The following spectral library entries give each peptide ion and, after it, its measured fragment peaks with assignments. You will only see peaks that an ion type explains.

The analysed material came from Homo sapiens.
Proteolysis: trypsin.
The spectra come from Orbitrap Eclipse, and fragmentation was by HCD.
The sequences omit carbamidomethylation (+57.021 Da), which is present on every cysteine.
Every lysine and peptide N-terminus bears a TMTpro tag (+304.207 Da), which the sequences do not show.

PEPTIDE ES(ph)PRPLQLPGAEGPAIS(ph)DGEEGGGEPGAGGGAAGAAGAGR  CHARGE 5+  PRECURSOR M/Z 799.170
1) 155.081 <47> internal PG
2) 175.119 <10> y1
3) 187.071 <18> internal EG
4) 215.113 <12> y2-NH3
5) 226.118 <35> internal PGA
6) 232.140 <8> y2
7) 283.140 <15> internal PGAG
8) 286.151 <10> y3-NH3
9) 340.161 <11> internal PGAGG
10) 355.161 <12> internal PGAE
11) 360.198 <31> y4
12) 397.182 <12> internal PGAGGG
13) 412.182 <9> internal PGAEG
14) 427.708 <24> b4(2+)
15) 431.235 <35> y5
16) 434.256 <9> b1
17) 502.273 <22> y6
18) 503.278 <89> b2-H3PO4
19) 547.817 <9> b7-H3PO4(2+)
20) 549.275 <66> y15(2+)
21) 559.294 <100> y7
22) 596.806 <28> b7(2+)
23) 601.255 <9> b2
24) 604.359 <14> b8-H3PO4(2+)
25) 630.331 <66> y8
26) 653.347 <66> b8(2+)
27) 701.368 <19> y9
28) 705.439 <9> internal PRPLQL
29) 716.915 <10> b11-H3PO4(2+)
30) 717.416 <12> b11-H3PO4(2+) 13C
31) 730.384 <23> b10(2+)
32) 758.389 <24> y10
33) 765.902 <23> b11(2+)
34) 781.435 <19> b12-H3PO4(2+)
35) 781.937 <21> b12-H3PO4(2+) 13C
36) 809.946 <32> b13-H3PO4(2+)
37) 810.447 <35> b13-H3PO4(2+) 13C
38) 815.410 <31> y11
39) 830.423 <31> b12(2+)
40) 830.925 <41> b12(2+) 13C
41) 854.410 <12> b4
42) 858.934 <41> b13(2+)
43) 859.435 <55> b13(2+) 13C
44) 872.431 <76> y12
45) 893.990 <16> b15-H3PO4(2+)
46) 894.492 <23> b15-H3PO4(2+) 13C
47) 942.978 <27> b15(2+)
48) 943.476 <58> y13
49) 1000.490 <29> y14
50) 1097.541 <48> y15
Probability: 0.99